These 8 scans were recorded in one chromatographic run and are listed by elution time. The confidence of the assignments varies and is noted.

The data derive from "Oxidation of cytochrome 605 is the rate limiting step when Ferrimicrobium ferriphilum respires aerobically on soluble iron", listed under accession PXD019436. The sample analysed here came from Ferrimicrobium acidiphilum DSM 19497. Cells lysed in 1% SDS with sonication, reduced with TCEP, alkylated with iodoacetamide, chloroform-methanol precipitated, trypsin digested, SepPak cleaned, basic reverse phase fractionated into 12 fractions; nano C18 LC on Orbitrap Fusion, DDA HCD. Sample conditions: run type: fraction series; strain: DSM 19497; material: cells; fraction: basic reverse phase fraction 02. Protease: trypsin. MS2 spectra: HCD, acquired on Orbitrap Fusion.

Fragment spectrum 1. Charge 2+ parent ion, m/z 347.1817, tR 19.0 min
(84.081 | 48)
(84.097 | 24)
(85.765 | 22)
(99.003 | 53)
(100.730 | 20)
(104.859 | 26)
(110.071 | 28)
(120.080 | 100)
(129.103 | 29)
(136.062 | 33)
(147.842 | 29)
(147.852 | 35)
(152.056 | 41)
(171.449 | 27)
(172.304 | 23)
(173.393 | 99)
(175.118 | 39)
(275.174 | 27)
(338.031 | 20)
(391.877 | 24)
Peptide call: no peptide assigned

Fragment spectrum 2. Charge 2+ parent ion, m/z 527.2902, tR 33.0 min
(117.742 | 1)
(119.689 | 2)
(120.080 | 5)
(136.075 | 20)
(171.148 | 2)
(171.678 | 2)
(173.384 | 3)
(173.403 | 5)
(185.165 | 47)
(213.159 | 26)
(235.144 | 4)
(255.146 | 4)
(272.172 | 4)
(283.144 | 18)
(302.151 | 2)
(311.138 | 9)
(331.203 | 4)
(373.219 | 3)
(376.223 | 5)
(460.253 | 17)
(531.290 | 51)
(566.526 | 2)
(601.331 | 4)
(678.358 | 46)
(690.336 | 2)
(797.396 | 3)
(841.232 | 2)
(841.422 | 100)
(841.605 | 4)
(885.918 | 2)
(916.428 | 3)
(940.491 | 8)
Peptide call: unassigned

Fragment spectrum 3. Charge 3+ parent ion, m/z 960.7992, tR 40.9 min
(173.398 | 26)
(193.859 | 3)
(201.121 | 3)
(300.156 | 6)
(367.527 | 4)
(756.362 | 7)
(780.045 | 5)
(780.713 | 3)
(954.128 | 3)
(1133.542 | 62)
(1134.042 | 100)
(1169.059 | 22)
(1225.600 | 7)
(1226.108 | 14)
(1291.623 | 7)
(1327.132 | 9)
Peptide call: VEAMLAPAGGAAAMYYTPPSMDLSRPGR 60%
Ion assignments:
a2: 201.121
b3: 300.156
y22++: 1133.542
y22++ iso1: 1134.042
y23++: 1169.059
y24++: 1225.600
y24++ iso1: 1226.108

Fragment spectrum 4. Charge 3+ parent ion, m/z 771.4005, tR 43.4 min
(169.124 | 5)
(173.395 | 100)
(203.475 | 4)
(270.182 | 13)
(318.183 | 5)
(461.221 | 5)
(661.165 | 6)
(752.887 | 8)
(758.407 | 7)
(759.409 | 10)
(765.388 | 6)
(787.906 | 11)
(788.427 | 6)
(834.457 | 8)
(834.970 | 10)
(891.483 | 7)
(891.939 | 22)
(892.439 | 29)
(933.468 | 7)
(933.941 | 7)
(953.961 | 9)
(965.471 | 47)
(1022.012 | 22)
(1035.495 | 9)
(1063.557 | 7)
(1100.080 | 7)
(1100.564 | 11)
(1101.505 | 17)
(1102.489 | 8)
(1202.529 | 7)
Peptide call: LGVLFTDM[+15.9949]DTALRDYPELVK 60%
Ion assignments:
b3: 270.182
precursor-H2O+++: 765.388
y15++: 891.939
y15++ iso1: 892.439
y16-CH4SO++: 933.468
y16++: 965.471
y17++: 1022.012

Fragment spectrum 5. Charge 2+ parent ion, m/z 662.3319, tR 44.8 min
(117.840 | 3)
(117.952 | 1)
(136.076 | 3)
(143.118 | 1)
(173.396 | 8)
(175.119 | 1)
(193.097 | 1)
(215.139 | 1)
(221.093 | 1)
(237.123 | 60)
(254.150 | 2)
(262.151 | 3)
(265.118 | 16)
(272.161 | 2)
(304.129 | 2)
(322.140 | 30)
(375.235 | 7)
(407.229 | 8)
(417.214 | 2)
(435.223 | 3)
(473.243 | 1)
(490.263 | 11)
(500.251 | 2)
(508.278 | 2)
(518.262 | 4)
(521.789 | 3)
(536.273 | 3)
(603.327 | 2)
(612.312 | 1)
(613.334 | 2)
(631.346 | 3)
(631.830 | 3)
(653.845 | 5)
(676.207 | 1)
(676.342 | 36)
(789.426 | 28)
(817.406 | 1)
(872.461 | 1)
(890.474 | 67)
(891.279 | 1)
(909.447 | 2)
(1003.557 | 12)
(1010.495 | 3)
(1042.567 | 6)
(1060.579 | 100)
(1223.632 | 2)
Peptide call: unknown

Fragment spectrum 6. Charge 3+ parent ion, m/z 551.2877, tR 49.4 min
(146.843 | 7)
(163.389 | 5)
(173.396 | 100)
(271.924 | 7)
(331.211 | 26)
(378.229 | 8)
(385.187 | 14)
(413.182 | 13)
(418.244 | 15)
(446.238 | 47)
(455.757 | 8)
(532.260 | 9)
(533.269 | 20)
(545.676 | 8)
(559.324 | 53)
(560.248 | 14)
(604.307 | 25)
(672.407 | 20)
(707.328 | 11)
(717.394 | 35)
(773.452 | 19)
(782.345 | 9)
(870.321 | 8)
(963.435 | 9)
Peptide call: EPGFFFGPTLIDGVR 90%
Ion assignments:
y3: 331.211
y7-H2O++: 378.229
b4-H2O: 413.182
y4: 446.238
y9-NH3++: 455.757
y5: 559.324
b5-H2O: 560.248
y6: 672.407
b6-H2O: 707.328
y7: 773.452
b7: 782.345

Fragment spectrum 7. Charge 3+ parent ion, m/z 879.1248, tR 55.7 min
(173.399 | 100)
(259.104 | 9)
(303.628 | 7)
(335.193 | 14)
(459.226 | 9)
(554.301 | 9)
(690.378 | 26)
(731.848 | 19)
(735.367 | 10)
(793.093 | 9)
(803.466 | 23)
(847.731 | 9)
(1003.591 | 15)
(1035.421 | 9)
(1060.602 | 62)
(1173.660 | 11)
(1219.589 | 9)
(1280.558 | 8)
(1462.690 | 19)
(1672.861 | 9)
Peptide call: none found

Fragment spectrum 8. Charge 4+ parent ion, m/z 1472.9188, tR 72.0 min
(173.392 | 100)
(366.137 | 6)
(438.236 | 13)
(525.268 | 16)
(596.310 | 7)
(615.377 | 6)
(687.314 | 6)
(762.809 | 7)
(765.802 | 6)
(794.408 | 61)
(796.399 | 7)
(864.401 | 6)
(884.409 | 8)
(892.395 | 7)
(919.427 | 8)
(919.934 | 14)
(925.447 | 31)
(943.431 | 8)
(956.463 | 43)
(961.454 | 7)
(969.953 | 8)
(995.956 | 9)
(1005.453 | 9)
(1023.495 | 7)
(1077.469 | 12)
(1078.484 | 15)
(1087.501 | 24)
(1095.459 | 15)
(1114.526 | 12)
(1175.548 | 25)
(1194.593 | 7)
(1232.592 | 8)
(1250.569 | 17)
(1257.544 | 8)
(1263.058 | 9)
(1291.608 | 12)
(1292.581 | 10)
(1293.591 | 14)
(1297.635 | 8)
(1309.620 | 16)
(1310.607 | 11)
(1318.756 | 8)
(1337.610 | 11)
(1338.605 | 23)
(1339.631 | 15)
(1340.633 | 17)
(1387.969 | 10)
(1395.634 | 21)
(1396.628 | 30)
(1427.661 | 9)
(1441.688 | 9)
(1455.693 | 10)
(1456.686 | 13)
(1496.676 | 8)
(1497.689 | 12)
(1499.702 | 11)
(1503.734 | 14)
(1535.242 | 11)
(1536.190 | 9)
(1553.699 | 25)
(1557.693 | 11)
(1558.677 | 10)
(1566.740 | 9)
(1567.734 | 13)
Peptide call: unknown